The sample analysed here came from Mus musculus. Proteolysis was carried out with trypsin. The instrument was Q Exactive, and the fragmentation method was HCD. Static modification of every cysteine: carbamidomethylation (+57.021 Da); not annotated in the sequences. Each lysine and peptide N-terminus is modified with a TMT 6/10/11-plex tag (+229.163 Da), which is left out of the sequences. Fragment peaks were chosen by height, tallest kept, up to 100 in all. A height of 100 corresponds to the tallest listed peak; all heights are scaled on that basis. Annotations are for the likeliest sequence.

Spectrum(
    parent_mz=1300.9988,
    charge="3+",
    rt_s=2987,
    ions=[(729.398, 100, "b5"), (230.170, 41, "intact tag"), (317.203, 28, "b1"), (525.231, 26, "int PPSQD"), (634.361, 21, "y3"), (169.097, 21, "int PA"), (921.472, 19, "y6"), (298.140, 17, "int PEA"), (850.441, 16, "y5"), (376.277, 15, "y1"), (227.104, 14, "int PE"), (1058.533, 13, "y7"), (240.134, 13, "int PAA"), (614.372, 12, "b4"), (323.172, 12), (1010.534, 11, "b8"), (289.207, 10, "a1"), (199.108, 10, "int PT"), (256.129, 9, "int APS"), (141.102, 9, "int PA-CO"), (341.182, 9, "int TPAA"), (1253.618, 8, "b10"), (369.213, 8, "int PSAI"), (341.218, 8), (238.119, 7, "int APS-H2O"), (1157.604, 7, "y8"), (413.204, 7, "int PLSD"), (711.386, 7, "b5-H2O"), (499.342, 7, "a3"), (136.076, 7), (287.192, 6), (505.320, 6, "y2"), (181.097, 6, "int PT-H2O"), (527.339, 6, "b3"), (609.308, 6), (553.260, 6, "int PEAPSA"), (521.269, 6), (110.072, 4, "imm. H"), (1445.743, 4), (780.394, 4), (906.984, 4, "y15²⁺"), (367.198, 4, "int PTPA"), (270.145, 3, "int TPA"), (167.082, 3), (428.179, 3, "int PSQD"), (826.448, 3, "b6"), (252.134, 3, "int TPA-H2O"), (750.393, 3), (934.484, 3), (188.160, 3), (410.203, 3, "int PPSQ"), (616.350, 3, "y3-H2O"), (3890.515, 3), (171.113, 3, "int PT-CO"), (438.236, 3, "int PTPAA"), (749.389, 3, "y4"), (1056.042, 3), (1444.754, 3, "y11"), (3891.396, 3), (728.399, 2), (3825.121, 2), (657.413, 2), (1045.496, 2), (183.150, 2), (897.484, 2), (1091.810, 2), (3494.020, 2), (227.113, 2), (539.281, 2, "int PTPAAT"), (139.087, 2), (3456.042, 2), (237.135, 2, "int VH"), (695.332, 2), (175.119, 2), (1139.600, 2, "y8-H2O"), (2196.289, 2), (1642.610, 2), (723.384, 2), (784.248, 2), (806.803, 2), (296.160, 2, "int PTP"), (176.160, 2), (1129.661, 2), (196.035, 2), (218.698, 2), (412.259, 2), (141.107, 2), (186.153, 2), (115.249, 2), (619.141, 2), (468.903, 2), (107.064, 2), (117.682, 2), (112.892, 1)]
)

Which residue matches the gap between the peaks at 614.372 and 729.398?
The two peaks differ by 115.026; this matches aspartate (D), residue mass 115.027.

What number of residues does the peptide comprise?
Length: 34 residues.

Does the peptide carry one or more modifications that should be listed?
Modifications to report: none.

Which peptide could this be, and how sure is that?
{"SPLSDPPSQDPTPAATPEAPSAISTVVHATDEEK": "high, 99%"}

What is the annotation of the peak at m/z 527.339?
The peak at m/z 527.339 belongs to b3, i.e. the first 3 residues (SPL), charge 1+.

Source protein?
Transforming acidic coiled-coil-containing protein 2 (Tacc2, Q9JJG0), residues 642 to 675.